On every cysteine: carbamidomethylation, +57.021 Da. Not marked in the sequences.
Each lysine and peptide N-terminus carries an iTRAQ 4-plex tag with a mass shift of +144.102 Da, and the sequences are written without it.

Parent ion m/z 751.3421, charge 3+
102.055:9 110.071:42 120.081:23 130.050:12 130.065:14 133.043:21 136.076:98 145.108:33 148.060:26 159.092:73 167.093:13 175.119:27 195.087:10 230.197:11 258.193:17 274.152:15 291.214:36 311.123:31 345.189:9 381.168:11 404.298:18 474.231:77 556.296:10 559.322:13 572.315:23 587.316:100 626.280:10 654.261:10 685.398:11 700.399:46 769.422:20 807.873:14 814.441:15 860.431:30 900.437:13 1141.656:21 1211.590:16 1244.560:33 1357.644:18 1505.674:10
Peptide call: EAELLCWEDSAGHWLYE, probability 0.99
Modified residues: only the fixed ones
Chemical formula: C99[13C]3H142N23[15N]O32S
Mass error: +1.4 ppm
Explained intensity: 65%
Bond coverage: 9 of 16
Observed mass: 2251.004 Da
Explained peaks:
* 102.055 = immonium E
* 110.071 = immonium H
* 130.050 = y1-18
* 133.043 = immonium C(cam)
* 136.076 = immonium Y
* 145.108 = intact tag
* 148.060 = y1
* 159.092 = immonium W
* 167.093 = int(GH-28)
* 195.087 = int(GH)
* 274.152 = b1
* 311.123 = y2
* 345.189 = b2
* 381.168 = int(GHW)
* 474.231 = b3
* 559.322 = a4
* 587.316 = b4
* 700.399 = b5
* 860.431 = b6
* 1505.674 = b12

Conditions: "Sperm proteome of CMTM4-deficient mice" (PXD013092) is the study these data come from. The biological material was derived from Mus musculus. Conditions of this sample: material: sperm; itraq mix: Cmtm4 knockout and wild type. Proteins were proteolysed with trypsin. The experiment used Q Exactive as its mass spectrometer.